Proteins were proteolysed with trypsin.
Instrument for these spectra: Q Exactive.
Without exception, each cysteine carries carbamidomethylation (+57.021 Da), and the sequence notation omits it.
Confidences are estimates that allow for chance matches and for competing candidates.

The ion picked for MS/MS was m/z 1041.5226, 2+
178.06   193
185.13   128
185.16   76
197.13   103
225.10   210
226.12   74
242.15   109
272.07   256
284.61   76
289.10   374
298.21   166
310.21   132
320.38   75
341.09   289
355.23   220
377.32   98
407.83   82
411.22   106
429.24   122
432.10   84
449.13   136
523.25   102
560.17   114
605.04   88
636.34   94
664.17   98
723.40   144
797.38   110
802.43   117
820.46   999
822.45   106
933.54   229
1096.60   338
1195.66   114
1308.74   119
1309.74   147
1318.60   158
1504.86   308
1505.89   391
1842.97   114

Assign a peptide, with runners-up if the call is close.
ECCQPVLVYIPPQAELR(+10)
Estimated probability: 99%

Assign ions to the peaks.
[(185.13, "y1"), (197.13, "internal PV"), (226.12, "internal QP"), (272.07, "b2-H2O"), (289.10, "internal CQ"), (298.21, "y2"), (310.21, "internal PVL"), (432.10, "b3-H2O"), (449.13, "internal CCQ"), (523.25, "internal PPQAE"), (560.17, "b4-H2O"), (723.40, "y6"), (802.43, "y7-H2O"), (820.46, "y7"), (933.54, "y8"), (1096.60, "y9"), (1195.66, "y10"), (1308.74, "y11"), (1309.74, "y11 13C"), (1504.86, "y13")]